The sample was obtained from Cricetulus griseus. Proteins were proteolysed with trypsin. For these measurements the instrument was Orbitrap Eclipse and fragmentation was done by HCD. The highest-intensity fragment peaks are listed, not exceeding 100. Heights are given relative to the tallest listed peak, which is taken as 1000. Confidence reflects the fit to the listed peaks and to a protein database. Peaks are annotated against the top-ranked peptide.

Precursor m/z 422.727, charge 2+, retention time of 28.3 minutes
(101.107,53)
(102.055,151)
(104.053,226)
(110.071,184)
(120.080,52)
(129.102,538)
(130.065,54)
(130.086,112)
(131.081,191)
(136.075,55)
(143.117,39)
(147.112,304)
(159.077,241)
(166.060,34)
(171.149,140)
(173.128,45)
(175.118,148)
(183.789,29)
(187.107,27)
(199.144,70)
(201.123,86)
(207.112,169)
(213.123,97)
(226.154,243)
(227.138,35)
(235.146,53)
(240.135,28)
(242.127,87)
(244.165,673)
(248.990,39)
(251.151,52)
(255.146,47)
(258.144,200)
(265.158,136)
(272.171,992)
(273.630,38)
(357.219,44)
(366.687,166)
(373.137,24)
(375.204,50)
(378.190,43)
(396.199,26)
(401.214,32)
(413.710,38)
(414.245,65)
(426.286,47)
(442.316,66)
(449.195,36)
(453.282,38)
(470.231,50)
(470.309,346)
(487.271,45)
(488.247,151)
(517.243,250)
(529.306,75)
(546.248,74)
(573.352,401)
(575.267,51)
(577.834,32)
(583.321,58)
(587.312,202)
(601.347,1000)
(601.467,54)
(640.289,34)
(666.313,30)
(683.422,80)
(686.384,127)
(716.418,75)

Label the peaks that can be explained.
y1 +R at 175.12, y2 +P at 272.17, y4 +TD at 488.25, y5 +V at 587.31, y6 +V at 686.38, b2 +SA at 159.08, b3 +V at 258.14, b4 +V at 357.22, y2-NH3 at 255.15, y4-H2O at 470.23, b3-H2O at 240.14, a2 at 131.08

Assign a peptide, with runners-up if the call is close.
SAVVTDPR (very strong)

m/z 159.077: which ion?
The peak at m/z 159.077 is b2: the first 2 residues (SA), charge 1+.

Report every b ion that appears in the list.
b2, b3 and b4.